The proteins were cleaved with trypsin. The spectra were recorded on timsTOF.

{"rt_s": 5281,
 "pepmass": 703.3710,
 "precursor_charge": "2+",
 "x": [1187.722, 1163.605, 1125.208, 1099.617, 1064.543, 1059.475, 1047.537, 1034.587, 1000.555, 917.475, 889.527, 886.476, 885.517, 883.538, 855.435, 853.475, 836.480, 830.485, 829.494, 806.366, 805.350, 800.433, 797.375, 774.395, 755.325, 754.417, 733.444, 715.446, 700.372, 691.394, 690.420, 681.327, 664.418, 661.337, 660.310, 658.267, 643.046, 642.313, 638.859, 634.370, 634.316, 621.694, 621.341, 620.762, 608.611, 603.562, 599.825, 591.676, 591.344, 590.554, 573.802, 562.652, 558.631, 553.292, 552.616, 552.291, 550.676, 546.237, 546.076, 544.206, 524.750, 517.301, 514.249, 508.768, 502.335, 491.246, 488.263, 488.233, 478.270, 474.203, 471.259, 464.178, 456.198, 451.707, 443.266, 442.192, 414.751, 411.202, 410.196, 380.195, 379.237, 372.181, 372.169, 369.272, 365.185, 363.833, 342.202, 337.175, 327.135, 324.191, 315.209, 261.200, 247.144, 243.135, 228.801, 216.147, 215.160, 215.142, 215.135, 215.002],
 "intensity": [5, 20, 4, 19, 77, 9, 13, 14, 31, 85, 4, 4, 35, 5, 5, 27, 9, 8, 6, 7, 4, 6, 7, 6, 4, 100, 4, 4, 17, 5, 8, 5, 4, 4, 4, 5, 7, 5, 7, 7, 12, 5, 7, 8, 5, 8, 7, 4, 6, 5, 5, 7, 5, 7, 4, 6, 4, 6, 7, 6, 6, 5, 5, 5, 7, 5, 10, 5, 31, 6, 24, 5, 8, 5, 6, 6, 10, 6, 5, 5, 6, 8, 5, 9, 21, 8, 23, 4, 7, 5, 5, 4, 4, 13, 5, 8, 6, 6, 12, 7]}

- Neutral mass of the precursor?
  Neutral mass: 1404.727 Da; formula: (m/z − 1.00728) × 2.

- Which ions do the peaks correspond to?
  [(365.19, "y(3) +M[Oxidation]AK"), (478.27, "y(4) +I"), (591.34, "y(5) +L"), (754.42, "y(6) +Y"), (917.48, "y(7) +Y"), (1064.54, "y(8) +F"), (1163.61, "y(9) +V"), (638.86, "y(10) 2+ +L"), (243.14, "b(2) +EL"), (342.20, "b(3) +V"), (690.42, "y(6)-CH4SO"), (853.48, "y(7)-CH4SO"), (1000.56, "y(8)-CH4SO"), (1047.54, "y(8)-NH3"), (1099.62, "y(9)-CH4SO"), (573.80, "y(9)-NH3 2+"), (324.19, "b(3)-H2O"), (471.26, "b(4)-H2O"), (634.32, "b(5)-H2O"), (797.38, "b(6)-H2O"), (215.14, "a(2)"), (247.14, "internal-VF"), (327.14, "internal-YY"), (474.20, "internal-FYY")]

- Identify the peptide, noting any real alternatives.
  {"ELVFYYLIM[Oxidation]AK": "99%"}

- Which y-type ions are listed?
  y3, y4, y5, y6, y7, y8, y9 and y10.

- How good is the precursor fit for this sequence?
  Theoretical m/z = 703.3754, thus error = -6.3 ppm.